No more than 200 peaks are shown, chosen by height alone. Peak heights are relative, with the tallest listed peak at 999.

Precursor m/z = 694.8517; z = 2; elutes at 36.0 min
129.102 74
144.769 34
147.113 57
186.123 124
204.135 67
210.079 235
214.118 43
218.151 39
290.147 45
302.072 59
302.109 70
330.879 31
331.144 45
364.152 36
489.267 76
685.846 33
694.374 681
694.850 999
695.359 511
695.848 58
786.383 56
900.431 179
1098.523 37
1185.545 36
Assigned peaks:
129.102	y(1)-H2O
147.113	y(1)
186.123	y(2)-H2O
204.135	y(2)
489.267	y(5)
685.846	parent-H2O 2+
694.850	parent 2+
786.383	b(6)
900.431	b(7)
1098.523	b(9)
1185.545	b(10)
Best match: C(+57.02)LNRLENPTSGK (confidence 0.90)
Chemical formula: C56H97N19O20S
Mass error: +0.8 ppm
Intensity explained: 48%
Protein match: Peptide ABC transporter ATP-binding protein (BSQ49_09250, A0A3Q8CME6)
Position in protein: 50-61

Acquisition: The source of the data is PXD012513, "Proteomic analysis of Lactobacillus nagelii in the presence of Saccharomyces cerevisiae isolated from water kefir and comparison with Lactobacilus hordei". Proteins were proteolysed with trypsin. The spectra come from Q Exactive HF, and fragmentation was by HCD.